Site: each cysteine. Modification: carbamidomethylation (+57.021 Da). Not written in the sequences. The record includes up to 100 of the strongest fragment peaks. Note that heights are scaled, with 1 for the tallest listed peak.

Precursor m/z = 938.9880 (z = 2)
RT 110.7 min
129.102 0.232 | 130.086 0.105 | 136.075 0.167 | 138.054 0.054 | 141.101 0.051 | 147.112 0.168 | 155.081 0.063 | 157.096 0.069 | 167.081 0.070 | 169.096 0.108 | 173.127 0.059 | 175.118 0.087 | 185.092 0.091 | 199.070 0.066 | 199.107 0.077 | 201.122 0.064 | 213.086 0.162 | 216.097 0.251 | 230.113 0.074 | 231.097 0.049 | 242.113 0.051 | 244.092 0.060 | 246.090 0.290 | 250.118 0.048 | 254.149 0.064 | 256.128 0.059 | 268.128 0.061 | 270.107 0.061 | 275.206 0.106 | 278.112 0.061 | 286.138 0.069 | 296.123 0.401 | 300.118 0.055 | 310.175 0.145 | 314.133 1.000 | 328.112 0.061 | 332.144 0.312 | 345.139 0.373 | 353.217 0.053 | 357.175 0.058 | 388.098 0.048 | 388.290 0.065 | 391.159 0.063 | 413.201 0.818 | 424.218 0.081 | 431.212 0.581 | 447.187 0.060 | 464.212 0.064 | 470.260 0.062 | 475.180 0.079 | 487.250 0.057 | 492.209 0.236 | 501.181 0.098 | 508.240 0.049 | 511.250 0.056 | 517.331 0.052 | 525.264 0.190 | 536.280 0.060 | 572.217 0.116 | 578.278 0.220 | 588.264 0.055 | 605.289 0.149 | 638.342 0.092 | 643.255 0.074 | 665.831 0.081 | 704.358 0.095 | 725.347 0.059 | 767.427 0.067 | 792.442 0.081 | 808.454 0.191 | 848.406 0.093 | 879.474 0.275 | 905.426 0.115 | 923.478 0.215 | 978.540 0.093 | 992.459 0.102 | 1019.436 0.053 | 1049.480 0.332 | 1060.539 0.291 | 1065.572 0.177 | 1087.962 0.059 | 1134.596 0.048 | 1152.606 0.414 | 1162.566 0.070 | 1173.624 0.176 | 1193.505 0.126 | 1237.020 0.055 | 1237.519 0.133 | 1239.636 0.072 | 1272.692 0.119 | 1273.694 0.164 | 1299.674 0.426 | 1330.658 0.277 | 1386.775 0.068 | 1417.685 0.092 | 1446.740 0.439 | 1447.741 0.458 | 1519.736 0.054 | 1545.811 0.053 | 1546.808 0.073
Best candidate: [+42.0106]-STTVFFSSVSSSTEIKK (90%)
Modified residues: acetylation on the N-terminus
Bond coverage: 13 of 16
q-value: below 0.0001
Protein: SH3 domain-binding glutamic acid-rich-like protein 3 (zgc:153284, A0A671VR41)
Position in protein: 2-18
Taxon: Sparus aurata
Neutral mass: 1875.961 Da
Residues the ladder does not order: S1-T2, S11-T13
Peak annotations: b3-H2O+ = 314.133, b4-H2O+ = 413.201, b4+ = 431.212, y13+ M+1 = 1447.741, y13+ = 1446.740, y12+ = 1299.674, y11+ = 1152.606, b3+ = 332.144, y8+ = 879.474, y1-H2O+ = 129.102, b5+ = 578.278, y10+ = 1065.572, y1+ = 147.112, b2-H2O+ = 213.086, y2+ = 275.206, y1-NH3+ = 130.086, y9+ = 978.540, y7+ = 792.442, y14+ M+1 = 1546.808, y3+ = 388.290, b6+ = 725.347, y14+ = 1545.811, y4+ = 517.331, b2+ = 231.097, y11-H2O+ = 1134.596

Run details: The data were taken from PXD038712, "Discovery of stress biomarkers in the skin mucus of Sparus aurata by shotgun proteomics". Species sampled: Sparus aurata. Conditions of this sample: material: skin mucus; treatment: hypoxia. Enzyme: trypsin. Data acquired on Q Exactive.